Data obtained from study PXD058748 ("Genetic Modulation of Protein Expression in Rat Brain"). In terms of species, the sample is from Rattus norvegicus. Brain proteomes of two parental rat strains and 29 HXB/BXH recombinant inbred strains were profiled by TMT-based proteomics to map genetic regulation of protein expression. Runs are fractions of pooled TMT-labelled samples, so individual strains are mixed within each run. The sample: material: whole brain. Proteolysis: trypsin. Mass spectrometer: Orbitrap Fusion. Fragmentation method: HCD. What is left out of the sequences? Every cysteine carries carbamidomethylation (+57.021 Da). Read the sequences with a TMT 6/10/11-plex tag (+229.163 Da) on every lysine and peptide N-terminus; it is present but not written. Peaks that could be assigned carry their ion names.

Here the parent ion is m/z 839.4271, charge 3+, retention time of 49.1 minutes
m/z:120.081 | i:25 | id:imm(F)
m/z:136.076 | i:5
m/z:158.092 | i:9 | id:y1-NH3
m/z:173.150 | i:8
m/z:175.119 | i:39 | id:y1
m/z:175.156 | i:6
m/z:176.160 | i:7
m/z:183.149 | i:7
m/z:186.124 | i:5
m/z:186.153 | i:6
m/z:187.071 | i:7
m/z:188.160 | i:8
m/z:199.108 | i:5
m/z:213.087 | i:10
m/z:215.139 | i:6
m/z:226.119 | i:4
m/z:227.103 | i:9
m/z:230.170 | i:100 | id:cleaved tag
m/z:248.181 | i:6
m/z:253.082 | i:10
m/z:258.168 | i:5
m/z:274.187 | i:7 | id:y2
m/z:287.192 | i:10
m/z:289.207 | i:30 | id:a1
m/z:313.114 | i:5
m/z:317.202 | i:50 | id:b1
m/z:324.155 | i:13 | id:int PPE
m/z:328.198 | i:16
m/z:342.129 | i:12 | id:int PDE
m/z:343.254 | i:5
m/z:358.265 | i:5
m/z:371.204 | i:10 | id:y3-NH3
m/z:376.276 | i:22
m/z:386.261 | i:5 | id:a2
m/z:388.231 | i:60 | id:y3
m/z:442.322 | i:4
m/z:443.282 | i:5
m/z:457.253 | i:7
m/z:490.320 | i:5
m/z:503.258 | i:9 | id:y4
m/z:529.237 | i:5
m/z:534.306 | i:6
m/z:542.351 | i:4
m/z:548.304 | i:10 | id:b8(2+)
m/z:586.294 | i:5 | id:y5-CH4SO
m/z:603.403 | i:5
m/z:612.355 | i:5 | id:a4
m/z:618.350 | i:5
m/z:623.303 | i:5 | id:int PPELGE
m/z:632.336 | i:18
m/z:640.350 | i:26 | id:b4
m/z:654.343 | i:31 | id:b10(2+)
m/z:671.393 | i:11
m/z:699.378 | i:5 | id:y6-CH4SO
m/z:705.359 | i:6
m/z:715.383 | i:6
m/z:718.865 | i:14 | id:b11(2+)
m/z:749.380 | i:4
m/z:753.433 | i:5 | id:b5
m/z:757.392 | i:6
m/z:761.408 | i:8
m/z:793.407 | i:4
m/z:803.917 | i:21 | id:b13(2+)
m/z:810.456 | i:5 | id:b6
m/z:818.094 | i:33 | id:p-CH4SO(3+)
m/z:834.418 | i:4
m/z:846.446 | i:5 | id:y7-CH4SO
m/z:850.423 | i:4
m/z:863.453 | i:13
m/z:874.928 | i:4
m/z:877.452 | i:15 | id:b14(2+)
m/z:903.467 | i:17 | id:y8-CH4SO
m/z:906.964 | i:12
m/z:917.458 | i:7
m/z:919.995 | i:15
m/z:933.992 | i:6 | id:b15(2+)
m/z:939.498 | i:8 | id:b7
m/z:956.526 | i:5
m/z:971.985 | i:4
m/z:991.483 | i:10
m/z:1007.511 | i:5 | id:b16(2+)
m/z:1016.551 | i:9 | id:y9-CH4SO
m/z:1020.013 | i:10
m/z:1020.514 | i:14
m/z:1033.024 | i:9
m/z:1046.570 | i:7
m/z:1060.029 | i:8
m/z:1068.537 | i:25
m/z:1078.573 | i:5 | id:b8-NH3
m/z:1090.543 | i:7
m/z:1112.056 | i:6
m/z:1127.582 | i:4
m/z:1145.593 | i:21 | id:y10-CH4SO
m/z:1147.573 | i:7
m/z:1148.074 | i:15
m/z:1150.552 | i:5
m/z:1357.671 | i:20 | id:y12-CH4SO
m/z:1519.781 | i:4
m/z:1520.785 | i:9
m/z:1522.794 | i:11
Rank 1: SPPELGERPDEIGFIM(+15.99)DNVR, probability 99%
Elemental formula: C106[13C]4H175N28[15N]O36S | Precursor mass error: +0.6 ppm | Share of listed intensity explained: 56% | Cleavages seen: 15 of 19 | Protein's organism: Rattus norvegicus | Neutral mass: 2515.259 Da | Residues the ladder does not order: P2-E4, P9-D10, I12-G13